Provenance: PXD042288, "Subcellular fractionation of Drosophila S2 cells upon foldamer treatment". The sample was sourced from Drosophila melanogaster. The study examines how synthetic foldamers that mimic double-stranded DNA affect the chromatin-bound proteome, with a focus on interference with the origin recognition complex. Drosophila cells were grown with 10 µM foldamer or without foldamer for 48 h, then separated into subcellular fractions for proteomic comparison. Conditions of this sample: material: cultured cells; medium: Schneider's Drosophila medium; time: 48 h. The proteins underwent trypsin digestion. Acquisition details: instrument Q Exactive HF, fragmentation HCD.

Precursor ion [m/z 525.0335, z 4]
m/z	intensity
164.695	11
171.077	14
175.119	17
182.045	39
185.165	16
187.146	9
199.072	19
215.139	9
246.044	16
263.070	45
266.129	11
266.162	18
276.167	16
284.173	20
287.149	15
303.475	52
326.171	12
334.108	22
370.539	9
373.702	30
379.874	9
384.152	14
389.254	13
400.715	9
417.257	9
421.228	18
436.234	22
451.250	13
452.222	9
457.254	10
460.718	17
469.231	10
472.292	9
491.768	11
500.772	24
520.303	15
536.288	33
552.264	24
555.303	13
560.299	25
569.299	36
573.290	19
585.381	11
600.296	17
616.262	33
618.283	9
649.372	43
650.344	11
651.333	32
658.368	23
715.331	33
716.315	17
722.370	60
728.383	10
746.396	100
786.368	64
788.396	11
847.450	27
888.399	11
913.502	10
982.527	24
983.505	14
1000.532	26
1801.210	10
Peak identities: 284.173 y2 | 421.228 y3 | 520.303 y4 | 746.396 y6 | 373.702 y6(2+) | 847.450 y7 | 266.129 b2 | 436.234 b4 | 573.290 b5 | 287.149 b5(2+) | 400.715 b7(2+) | 913.502 b8 | 457.254 b8(2+) | 1000.532 b9 | 500.772 b9(2+) | 569.299 b10(2+) | 379.874 b10(3+) | 451.250 b12(3+) | 266.162 y2-H2O | 728.383 y6-H2O | 982.527 b9-H2O | 983.505 b9-NH3 | 491.768 b9-H2O(2+) | 560.299 b10-H2O(2+) | 326.171 internal PEV
Ranked matches: {"HQAVHVQISHLTPEVHHK": "firm, 99%"}
Molecular formula: C93H145N31O25; Calculated monoisotopic mass: 2096.1028 Da; Bond coverage: 12 of 17; Protein match: Cold shock domain-containing protein CG9705 (CG9705, Q9VVA0); Residues: 113-130; Precursor neutral mass: 2096.105 Da